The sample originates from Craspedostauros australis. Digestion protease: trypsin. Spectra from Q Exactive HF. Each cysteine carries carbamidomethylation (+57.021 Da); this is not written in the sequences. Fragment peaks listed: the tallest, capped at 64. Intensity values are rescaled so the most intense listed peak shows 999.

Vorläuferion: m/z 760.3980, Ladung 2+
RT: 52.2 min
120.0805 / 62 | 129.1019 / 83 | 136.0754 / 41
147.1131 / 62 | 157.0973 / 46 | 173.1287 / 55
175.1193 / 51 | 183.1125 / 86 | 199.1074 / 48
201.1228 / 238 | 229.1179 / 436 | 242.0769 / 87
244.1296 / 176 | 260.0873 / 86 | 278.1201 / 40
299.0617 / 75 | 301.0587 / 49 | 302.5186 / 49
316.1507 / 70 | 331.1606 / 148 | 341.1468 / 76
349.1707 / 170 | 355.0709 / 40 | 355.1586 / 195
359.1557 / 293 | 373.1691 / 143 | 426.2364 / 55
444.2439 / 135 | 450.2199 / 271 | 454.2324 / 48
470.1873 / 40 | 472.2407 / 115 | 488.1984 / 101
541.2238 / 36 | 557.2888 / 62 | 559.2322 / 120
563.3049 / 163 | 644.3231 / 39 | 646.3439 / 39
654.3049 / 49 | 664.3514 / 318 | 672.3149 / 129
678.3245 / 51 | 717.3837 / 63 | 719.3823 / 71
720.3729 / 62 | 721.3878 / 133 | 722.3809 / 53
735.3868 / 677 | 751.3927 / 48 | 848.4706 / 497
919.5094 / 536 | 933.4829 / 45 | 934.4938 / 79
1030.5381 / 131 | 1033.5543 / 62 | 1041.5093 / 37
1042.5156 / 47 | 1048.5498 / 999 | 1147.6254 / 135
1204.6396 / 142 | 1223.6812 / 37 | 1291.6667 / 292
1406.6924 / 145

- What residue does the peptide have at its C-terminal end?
  K (lysine).

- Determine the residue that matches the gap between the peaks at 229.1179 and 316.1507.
  The separation is 87.0328, consistent with serine (S) at residue mass 87.0320.

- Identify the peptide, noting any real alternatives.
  {"IDSGVEAIATLTSDK": "confident, 99%"}

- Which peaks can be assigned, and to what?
  129.1019 y1-H2O; 147.1131 y1; 157.0973 internal GV; 201.1228 a2; 229.1179 b2; 242.0769 internal DSG-H2O; 244.1296 y2-H2O; 260.0873 internal DSG; 316.1507 b3; 331.1606 y3-H2O; 349.1707 y3; 355.1586 b4-H2O; 359.1557 internal DSGV; 373.1691 b4; 444.2439 a5; 450.2199 y4; 454.2324 b5-H2O; 472.2407 b5; 563.3049 y5; 644.3231 a7; 646.3439 y13++; 654.3049 b7-H2O; 664.3514 y6; 672.3149 b7; 717.3837 y7-H2O; 735.3868 y7; 751.3927 precursor-H2O++; 848.4706 y8; 919.5094 y9; 1030.5381 y10-H2O; 1048.5498 y10; 1147.6254 y11; 1204.6396 y12; 1291.6667 y13; 1406.6924 y14

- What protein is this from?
  GS catalytic domain-containing protein (CAUS1442_LOCUS2301, A0A7R9WNK5), residues 174 to 188.

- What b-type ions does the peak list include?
  b2, b3, b4, b5 and b7.